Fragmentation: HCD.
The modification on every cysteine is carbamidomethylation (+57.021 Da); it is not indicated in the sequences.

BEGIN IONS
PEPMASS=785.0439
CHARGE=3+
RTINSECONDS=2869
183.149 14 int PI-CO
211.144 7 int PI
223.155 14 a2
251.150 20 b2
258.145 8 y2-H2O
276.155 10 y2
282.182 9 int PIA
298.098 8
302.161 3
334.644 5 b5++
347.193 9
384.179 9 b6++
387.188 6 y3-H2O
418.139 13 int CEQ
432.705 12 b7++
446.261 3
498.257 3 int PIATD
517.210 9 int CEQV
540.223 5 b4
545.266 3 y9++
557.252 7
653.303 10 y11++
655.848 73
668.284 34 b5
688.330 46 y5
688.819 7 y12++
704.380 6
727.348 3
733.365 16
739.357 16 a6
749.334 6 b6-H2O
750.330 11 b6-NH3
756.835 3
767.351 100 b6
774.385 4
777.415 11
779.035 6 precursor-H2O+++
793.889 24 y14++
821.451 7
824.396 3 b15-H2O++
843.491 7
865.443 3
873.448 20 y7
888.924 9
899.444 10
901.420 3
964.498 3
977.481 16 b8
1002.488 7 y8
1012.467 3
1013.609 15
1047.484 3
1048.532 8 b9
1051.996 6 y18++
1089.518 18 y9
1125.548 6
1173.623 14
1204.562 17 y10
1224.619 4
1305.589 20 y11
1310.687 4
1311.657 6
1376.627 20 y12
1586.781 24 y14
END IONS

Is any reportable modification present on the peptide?
No modification to report.

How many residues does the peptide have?
20 amino acid residues.

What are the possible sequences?
HLCEQVPIATDSEGKPWEEK
Confidence in the match: near certain, 99%

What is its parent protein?
Structure-specific endonuclease subunit SLX4 (SLX4, Q8IY92), residues 784 to 803.

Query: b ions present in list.
b2, b4, b5, b6, b7, b8 and b9.

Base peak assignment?
The signal at m/z 767.351 is annotated b6: the first 6 residues (HLCEQV), charge 1+.